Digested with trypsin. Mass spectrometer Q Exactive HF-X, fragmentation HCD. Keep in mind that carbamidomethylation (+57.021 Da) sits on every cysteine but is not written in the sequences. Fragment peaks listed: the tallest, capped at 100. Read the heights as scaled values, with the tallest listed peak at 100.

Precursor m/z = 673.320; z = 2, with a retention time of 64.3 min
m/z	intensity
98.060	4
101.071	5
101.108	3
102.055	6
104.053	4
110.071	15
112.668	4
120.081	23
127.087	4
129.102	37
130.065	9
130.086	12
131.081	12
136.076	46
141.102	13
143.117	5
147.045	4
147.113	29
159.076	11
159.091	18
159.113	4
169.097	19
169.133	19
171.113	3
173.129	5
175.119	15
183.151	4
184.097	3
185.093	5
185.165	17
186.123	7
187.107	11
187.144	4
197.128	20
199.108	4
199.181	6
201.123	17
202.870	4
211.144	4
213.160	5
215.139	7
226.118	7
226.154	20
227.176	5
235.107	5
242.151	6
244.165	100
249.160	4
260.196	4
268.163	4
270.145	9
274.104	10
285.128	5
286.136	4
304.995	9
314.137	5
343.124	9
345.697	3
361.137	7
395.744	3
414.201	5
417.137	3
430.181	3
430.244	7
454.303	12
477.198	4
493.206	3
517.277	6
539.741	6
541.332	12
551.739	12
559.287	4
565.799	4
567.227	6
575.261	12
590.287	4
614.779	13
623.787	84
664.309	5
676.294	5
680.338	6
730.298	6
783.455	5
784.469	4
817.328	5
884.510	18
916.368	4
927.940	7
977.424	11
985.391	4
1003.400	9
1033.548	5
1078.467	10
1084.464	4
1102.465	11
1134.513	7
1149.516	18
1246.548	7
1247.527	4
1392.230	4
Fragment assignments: y1 (147.113), y2 (244.165), y3 (430.244), y4 (517.277), y5 (680.338), y7 (977.424), y8 (1078.467), y8^2+ (539.741), y9 (1149.516), y9^2+ (575.261), y10 (1246.548), y10^2+ (623.787), b2 (197.128), b3 (268.163), b9 (1102.465), b9^2+ (551.739), y1-18 (129.102), y1-17 (130.086), y2-18 (226.154), y10-18^2+ (614.779), b9-18 (1084.464), a2 (169.133), precursor-18^2+ (664.309), PA-28 internal (141.102), PA internal (169.097), PAT internal (270.145), PATCHY internal (730.298), imm. K (101.108), imm. H (110.071), imm. Y (136.076), imm. W (159.091)
Putative peptide: VPATCHYSWPK
Conf.: secure
Also possible: none close
Formula: C62H88N16O16S | Calculated mass: 1344.6285 Da | Intensity explained: 57% | Observed mass: 1344.625 Da | Peptide ends: one end was not made by the enzyme | Residues the ladder does not order: C5-H6